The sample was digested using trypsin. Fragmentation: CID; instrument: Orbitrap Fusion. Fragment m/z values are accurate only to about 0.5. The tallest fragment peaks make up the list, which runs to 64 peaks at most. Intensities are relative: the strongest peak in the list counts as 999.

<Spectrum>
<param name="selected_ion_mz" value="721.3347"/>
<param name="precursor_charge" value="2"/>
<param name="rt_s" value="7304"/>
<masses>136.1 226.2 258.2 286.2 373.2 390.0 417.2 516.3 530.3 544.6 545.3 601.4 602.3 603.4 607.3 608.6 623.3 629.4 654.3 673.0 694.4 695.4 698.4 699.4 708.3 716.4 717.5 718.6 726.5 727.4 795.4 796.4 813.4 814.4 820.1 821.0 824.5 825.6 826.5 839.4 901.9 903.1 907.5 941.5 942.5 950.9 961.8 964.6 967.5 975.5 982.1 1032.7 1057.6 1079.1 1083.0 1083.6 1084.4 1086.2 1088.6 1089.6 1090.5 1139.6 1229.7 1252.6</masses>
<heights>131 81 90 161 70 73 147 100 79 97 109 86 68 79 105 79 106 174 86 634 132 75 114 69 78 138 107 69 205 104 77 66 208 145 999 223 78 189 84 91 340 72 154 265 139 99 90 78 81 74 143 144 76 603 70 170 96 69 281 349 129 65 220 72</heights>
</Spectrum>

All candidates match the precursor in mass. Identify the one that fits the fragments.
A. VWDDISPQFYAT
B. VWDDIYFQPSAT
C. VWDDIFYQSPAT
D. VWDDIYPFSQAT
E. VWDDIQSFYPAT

(A)
Ion types: b and y; matched: 8 for A, 4 for B, 4 for C, 4 for D and 4 for E.

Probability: 99%
Assignments: 136.1 [imm. Y], 258.2 [a2], 286.2 [b2], 373.2 [a3], 516.3 [b4], 601.4 [a5], 629.4 [y5 or b5], 698.4 [b6-H2O], 708.3 [y6-H2O], 716.4 [b6], 726.5 [y6], 727.4 [y6 iso1], 813.4 [y7 or b7], 941.5 [b8], 942.5 [b8 iso1], 1088.6 [b9], 1139.6 [y10-NH3]